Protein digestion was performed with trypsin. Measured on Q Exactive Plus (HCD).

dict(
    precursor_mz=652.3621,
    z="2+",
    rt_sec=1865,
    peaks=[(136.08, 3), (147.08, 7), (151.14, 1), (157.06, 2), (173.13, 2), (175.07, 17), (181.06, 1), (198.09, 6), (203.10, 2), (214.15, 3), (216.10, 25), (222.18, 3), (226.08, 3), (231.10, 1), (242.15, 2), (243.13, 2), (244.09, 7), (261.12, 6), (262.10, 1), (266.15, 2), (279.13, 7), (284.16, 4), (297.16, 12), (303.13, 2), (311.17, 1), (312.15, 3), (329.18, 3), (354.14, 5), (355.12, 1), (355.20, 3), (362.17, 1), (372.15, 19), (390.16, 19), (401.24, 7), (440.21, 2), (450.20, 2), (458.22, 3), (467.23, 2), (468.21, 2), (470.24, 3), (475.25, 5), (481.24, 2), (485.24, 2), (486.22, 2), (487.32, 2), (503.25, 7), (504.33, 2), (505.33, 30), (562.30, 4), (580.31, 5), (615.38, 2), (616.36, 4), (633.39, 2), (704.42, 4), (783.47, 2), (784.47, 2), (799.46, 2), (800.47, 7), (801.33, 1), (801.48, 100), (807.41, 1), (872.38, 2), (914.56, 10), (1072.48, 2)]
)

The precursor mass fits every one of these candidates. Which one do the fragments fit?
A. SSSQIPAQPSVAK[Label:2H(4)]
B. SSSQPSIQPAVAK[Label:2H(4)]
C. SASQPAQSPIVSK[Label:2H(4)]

Candidate A. Ion matches (b and y): 11 for A, 6 for B and 1 for C.

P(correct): 99%
Peak assignments: 147.08 a_2, 151.14 y_1, 157.06 b_2-H2O, 175.07 b_2, 198.09 internal SQ-H2O, 214.15 internal QI-CO, 216.10 internal SQ, 222.18 y_2, 242.15 internal QI, 244.09 b_3-H2O, 266.15 internal PSV-H2O, 284.16 internal PSV, 297.16 internal PAQ, 303.13 internal SSQ, 311.17 internal SQI-H2O, 329.18 internal SQI, 355.20 internal PSVA, 362.17 a_4, 372.15 b_4-H2O, 390.16 b_4, 401.24 y_8^2+, 475.25 a_5, 481.24 internal PAQPS, 485.24 b_5-H2O, 486.22 b_5-NH3, 487.32 y_5-H2O, 503.25 b_5, 505.33 y_5, 580.31 internal PAQPSV, 615.38 y_6-H2O, 616.36 y_6-NH3, 633.39 y_6, 704.42 y_7, 783.47 y_8-H2O, 801.48 y_8, 914.56 y_9